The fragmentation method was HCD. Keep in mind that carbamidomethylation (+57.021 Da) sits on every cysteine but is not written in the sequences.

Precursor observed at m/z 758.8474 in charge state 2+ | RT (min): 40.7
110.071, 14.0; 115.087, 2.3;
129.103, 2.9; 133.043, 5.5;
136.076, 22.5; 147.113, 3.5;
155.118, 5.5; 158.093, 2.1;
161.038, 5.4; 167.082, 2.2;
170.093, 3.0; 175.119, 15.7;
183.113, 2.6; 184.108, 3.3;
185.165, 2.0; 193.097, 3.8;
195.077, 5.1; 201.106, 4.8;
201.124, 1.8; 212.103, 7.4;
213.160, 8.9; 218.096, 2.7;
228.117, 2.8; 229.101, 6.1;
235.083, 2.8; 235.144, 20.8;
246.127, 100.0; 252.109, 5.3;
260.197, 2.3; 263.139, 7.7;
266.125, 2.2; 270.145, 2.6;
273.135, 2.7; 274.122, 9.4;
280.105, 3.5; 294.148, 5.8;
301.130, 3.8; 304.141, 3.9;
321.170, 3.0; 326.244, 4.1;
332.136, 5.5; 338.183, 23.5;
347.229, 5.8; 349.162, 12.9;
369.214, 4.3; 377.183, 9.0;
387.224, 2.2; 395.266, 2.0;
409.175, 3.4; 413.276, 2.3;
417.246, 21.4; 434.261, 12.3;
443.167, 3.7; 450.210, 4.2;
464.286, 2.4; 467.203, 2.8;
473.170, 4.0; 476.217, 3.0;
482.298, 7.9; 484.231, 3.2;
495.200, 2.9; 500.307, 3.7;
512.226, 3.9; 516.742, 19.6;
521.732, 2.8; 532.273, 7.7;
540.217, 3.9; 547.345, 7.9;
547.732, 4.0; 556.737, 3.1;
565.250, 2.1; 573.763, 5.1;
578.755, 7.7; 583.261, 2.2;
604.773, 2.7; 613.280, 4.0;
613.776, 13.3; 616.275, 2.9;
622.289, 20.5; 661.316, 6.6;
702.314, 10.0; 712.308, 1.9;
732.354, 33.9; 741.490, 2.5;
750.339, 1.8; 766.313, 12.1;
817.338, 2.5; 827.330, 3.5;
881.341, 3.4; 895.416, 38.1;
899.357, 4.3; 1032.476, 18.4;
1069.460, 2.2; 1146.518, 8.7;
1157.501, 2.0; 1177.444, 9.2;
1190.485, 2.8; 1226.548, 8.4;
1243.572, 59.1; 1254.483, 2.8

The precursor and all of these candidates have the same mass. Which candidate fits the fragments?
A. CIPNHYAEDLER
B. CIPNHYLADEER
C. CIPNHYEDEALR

The answer is A. b and y ions matched: 13 for A, 10 for B and 10 for C.

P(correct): 0.99
Ion assignments:
- immonium H, 110.071
- a1, 133.043
- immonium Y, 136.076
- y1-NH3, 158.093
- y1, 175.119
- PN-CO internal, 184.108
- PN internal, 212.103
- a2, 246.127
- NH internal, 252.109
- HY-CO internal, 273.135
- b2, 274.122
- HY internal, 301.130
- PNH internal, 349.162
- y3, 417.246
- b4-H2O, 467.203
- PNHY internal, 512.226
- y8^2+, 516.742
- y4, 532.273
- y9-NH3^2+, 565.250
- y9^2+, 573.763
- PNHYA internal, 583.261
- y10-H2O^2+, 613.280
- y10-NH3^2+, 613.776
- y10^2+, 622.289
- y5, 661.316
- PNHYAE internal, 712.308
- y6, 732.354
- p-NH3^2+, 750.339
- y7, 895.416
- y8, 1032.476
- y9, 1146.518
- y10-NH3, 1226.548
- y10, 1243.572